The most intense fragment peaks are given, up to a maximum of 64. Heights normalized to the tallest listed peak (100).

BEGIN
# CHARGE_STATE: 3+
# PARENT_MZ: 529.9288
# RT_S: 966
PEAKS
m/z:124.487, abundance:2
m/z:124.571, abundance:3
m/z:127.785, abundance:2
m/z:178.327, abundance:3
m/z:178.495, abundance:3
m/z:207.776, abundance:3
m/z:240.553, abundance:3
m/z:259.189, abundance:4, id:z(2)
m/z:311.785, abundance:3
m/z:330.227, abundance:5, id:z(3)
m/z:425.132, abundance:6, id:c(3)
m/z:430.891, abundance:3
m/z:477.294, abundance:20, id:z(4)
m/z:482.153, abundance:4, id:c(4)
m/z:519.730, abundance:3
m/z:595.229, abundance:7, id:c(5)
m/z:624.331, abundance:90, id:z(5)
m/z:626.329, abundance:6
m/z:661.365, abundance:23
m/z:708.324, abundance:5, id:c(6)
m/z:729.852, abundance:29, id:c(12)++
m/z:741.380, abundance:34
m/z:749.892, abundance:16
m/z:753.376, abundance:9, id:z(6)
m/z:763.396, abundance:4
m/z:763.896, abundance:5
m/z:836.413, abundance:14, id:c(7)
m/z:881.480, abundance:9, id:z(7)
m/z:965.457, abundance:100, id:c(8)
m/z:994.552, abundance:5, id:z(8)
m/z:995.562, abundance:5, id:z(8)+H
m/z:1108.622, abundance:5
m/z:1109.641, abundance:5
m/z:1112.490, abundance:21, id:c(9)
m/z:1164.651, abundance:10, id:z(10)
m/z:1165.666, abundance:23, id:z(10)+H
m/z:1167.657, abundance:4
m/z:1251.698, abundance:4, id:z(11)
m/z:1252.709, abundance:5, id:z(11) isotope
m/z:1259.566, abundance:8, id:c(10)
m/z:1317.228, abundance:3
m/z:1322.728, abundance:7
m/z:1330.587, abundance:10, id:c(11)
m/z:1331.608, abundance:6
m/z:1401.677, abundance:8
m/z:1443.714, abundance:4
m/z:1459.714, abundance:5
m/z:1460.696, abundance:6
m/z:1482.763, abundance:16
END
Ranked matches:
1. C(cam)C(cam)SGILKEM(ox)FAKK (firm, 99%)
Mods: carbamidomethylation on C1, carbamidomethylation on C2 and oxidation on M9
Monoisotopic mass: 1586.7619 Da
Error: +1.7 ppm
Matched intensity: 68%
Protein match: Bromodomain-containing protein 4 (BRD4, O60885)
Residues: 356-368
Order not shown by the fragments: none

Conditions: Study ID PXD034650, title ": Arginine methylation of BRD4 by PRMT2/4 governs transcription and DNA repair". Sample species: Homo sapiens. The study asks how PRMT2/4-mediated arginine methylation regulates BRD4 in transcription and DNA repair. Myc-BRD4 expressed in HEK293T cells was immunoprecipitated, gel-separated and digested to map arginine methylation sites by LC-MS/MS. Sample conditions: strain: HEK293T; material: Myc-BRD4 immunoprecipitate gel band; genotype: overexpression of Myc-BRD4. Proteolysis was carried out with trypsin. Instrument: Orbitrap Fusion Lumos, ETD.